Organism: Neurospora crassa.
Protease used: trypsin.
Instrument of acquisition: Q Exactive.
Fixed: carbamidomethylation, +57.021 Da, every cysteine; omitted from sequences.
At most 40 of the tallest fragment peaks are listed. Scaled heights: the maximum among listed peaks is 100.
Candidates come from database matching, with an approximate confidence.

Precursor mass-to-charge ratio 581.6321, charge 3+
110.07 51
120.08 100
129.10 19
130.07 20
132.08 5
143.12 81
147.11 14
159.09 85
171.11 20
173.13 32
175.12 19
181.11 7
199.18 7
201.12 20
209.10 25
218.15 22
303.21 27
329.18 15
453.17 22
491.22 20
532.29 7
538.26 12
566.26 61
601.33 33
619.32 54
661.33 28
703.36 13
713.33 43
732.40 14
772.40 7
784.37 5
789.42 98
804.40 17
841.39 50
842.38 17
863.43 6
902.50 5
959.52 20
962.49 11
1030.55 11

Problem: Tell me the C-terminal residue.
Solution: It is lysine (K).

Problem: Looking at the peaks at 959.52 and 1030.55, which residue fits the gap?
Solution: Observed 71.03, residue mass 71.04, matched to alanine (A).

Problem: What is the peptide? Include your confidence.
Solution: HAEDLFAGIGISNDRK
Est. probability: 99%

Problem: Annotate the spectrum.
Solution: 120.08 -> F immonium, 789.42 -> y7, 143.12 -> internal GI-CO, 566.26 -> b5, 619.32 -> y5, 110.07 -> H immonium, 841.39 -> b8, 713.33 -> b6, 173.13 -> internal IS-CO, 303.21 -> y2, 209.10 -> b2, 453.17 -> b4, 959.52 -> y9, 201.12 -> internal IS, 171.11 -> internal GI, 129.10 -> y1-H2O, 147.11 -> y1, 732.40 -> y6, 538.26 -> a5, 1030.55 -> y10, 532.29 -> y4, 772.40 -> y7-NH3, 181.11 -> a2, 784.37 -> b7, 902.50 -> y8

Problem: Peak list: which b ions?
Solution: b2, b4, b5, b6, b7 and b8.